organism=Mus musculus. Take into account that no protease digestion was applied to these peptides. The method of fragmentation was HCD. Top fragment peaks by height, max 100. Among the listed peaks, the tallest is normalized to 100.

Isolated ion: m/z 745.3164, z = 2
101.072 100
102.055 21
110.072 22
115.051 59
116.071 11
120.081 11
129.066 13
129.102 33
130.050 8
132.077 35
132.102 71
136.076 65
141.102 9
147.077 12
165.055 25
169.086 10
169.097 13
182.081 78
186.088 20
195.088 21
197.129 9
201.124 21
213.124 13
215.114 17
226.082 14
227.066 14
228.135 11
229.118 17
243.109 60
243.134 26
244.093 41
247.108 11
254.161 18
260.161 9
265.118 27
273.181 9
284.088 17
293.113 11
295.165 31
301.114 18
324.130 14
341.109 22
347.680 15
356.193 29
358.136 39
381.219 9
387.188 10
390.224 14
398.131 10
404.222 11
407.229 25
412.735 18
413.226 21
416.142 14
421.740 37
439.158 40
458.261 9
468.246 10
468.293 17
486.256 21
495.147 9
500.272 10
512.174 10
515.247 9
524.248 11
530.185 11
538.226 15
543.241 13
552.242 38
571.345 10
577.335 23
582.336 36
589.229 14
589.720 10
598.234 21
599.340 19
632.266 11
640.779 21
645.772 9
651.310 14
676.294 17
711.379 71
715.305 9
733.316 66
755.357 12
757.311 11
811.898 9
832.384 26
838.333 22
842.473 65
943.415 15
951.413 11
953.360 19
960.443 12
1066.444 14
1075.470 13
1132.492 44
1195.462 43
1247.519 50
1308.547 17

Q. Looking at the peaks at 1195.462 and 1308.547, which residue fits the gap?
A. A residue mass of 113.084, that of leucine or isoleucine (L/I), matches the observed gap of 113.085.

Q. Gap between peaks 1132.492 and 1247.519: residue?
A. The spacing of 115.027 matches aspartate (D), whose residue mass is 115.027.

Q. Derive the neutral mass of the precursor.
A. Neutral mass = 2 × (m/z − 1.00728) = 1488.618 Da.

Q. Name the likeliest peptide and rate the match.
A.
1. GGQDGDQVGHEDLY: 99%

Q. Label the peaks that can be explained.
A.
101.07,Imm-Q
182.08,y1
733.32,y6
136.08,Imm-Y
243.11,b3
115.05,b2
1247.52,y11
1132.49,y10
1195.46,b12
439.16,int GHED
358.14,b4
295.17,y2
832.38,y7
110.07,Imm-H
341.11,b4-NH3
598.23,b12^2
102.06,Imm-E
301.11,int GQD
215.11,a3
676.29,y5
1308.55,b13
943.42,y8-NH3
416.14,int QDGD
324.13,int GHE
226.08,b3-NH3
589.23,b12-H2O^2
1075.47,y9
960.44,y8
757.31,b8
530.19,b6
589.72,b12-NH3^2
398.13,b5-NH3
512.17,b6-H2O
715.31,y6-H2O
645.77,b13-H2O^2

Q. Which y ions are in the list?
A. y1, y2, y5, y6, y7, y8, y9, y10 and y11.

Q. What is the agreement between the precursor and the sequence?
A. Taking 745.3131 as the calculated m/z, the error equals +4.4 ppm.

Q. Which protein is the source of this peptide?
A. Proenkephalin-B (Pdyn, O35417), residues 186 to 199.

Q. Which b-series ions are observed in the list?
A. b2, b3, b4, b6, b8, b12 and b13.